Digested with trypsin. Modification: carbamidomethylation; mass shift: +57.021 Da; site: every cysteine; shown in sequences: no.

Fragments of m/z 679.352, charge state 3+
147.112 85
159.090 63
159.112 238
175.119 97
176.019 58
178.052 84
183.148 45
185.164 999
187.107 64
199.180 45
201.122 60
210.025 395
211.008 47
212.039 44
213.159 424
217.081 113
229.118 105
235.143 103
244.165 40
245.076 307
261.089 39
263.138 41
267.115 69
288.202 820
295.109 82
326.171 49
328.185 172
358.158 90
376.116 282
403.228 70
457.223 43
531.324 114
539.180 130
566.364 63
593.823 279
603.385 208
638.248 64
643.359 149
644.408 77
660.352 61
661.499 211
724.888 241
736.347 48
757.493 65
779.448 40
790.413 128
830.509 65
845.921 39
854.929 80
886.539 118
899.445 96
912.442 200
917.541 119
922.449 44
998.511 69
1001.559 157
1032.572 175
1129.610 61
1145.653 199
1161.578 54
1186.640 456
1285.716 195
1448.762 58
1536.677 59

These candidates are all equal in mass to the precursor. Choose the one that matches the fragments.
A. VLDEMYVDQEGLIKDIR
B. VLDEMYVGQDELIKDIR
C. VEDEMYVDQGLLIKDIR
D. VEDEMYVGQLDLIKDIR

B, which is VLDEMYVGQDELIKDIR. b and y ions that find a matching peak: 18 for A, 21 for B, 7 for C and 7 for D.

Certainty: 99%
Annotation: 185.164: a2, 288.202: y2, 1186.640: y10, 213.159: b2, 245.076: int DE, 376.116: int DEM, 593.823: y10(2+), 724.888: y12(2+), 912.442: y15(2+), 1285.716: y11, 328.185: b3, 1001.559: y8, 643.359: y11(2+), 539.180: int DEMY, 790.413: y13(2+), 886.539: y7, 531.324: y4, 217.081: int DE-CO, 229.118: int LD, 235.143: int YV-CO, 175.119: y1, 358.158: int LDE, 295.109: int MY, 854.929: y14(2+), 644.408: y5, 403.228: y3, 267.115: int MY-CO, 757.493: y6, 1129.610: y9, 201.122: int LD-CO, 1448.762: y12, 922.449: b16-H2O(2+), 457.223: b4, 263.138: int YV, 261.089: int EM, 845.921: y14-H2O(2+)